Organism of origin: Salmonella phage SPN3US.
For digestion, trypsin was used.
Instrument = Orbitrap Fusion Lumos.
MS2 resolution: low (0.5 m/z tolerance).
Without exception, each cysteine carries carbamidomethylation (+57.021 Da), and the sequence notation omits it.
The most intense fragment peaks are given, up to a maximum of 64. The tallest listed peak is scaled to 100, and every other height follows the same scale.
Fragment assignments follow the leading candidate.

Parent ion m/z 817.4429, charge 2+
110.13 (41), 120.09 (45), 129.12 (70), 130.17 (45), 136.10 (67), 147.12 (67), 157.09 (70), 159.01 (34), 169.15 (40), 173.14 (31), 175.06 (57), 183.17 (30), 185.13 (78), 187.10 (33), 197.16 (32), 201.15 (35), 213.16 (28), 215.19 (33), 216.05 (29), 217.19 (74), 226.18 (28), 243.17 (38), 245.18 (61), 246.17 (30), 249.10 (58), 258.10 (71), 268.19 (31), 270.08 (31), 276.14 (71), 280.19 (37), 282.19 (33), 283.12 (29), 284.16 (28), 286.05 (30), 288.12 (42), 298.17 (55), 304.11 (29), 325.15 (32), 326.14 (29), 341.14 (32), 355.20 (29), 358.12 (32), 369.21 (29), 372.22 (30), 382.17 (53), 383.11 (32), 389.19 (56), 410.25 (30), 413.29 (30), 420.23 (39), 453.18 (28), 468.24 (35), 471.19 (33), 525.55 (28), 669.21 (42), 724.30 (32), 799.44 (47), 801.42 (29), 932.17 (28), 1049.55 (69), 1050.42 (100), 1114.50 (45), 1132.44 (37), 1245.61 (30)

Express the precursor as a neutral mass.
Applying (m/z − 1.00728) × 2 yields 1632.871 Da.

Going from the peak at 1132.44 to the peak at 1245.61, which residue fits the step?
Observed 113.17, residue mass 113.08, matched to leucine or isoleucine (L/I).

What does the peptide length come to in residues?
13 amino acid residues.

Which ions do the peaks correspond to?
[(120.09, "imm(F)"), (129.12, "y1-H2O"), (147.12, "y1"), (249.10, "a2"), (276.14, "y2"), (389.19, "y3"), (801.42, "b6-H2O"), (932.17, "b7"), (1132.44, "b9"), (1245.61, "b10")]

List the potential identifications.
EFQREEILSILEK
Certainty: 99%

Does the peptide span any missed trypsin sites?
Yes: after R4 (1 in all).

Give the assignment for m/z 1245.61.
m/z 1245.61: b10, the first 10 residues (EFQREEILSI), charge 1+.

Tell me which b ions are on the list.
b7, b9 and b10.